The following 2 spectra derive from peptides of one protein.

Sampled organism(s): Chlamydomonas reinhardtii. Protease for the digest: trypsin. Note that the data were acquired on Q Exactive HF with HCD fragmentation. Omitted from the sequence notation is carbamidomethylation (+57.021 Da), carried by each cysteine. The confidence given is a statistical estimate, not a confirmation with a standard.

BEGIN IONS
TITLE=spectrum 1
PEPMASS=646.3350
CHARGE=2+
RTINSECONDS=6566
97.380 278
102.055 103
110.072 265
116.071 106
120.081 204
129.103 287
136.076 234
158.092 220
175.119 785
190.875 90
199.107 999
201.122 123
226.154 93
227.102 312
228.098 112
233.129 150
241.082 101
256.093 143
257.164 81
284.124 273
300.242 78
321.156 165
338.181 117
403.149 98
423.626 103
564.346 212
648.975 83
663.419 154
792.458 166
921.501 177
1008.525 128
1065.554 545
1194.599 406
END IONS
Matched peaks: {"y1 +R": 175.119, "y2 +Y": 338.181, "y4 +IL": 564.346, "y5 +V": 663.419, "y6 +E": 792.458, "y7 +E": 921.501, "y8 +S": 1008.525, "y9 +G": 1065.554, "y10 +E": 1194.599, "b2 +PE": 227.102, "b3 +G": 284.124, "y1-NH3": 158.092, "y2-NH3": 321.156, "a2": 199.107, "E immonium": 102.055, "Y immonium": 136.076}
Potential peptides:
* PEGSEEVILYR (99%)

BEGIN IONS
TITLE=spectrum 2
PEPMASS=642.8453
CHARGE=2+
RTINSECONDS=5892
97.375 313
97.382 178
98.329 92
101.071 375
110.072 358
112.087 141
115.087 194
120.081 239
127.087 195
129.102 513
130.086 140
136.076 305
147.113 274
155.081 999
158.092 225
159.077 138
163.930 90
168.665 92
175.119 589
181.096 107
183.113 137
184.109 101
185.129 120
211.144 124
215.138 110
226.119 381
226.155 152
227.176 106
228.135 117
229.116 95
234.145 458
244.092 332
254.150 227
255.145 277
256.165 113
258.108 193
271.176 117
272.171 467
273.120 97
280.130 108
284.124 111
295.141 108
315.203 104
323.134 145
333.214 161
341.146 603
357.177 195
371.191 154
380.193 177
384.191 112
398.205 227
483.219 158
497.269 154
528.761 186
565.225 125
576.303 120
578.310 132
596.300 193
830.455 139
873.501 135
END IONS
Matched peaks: {"y1 +K": 147.113, "y2 +S": 234.145, "y3 +V": 333.214, "y5 +DQ": 576.303, "y8 +AII": 873.501, "b2 +PG": 155.081, "b3 +A": 226.119, "b4 +D": 341.146, "b6 +AA": 483.219, "b7 +I": 596.300, "y1-H2O": 129.102, "y1-NH3": 130.086, "y3-H2O": 315.203, "b4-H2O": 323.134, "a2": 127.087, "int GAD": 244.092, "int AAI": 256.165, "int ADA": 258.108, "int IDQ": 357.177, "int DAAI": 371.191, "Q immonium": 101.071}
Potential peptides:
* PGADAAIIDQVSK (99%)

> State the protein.
Dynein-1-beta heavy chain, flagellar inner arm I1 complex (DHC10, Q9MBF8).